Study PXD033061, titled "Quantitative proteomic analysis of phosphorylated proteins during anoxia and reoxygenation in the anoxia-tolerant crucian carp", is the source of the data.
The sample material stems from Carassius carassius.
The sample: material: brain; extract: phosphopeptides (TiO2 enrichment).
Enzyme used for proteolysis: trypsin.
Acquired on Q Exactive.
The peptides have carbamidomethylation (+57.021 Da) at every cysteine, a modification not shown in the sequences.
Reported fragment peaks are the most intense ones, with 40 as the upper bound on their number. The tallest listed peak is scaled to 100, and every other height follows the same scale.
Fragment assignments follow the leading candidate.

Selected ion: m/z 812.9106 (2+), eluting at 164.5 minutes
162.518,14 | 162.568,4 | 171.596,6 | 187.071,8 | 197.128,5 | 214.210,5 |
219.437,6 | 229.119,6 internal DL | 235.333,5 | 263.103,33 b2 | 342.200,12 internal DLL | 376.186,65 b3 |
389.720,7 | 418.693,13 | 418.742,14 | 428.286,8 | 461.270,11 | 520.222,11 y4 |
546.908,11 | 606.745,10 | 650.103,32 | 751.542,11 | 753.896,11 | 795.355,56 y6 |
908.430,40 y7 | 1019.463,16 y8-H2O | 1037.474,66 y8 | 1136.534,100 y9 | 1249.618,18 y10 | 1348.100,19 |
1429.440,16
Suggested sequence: FDLLVELFQDEEK, probability 0.99
PTMs: none
Mass error: +2.1 ppm
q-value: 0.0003
Protein: Unconventional myosin-Va (LOC113061820, A0A6P6LTF3)
Measured neutral mass: 1623.807 Da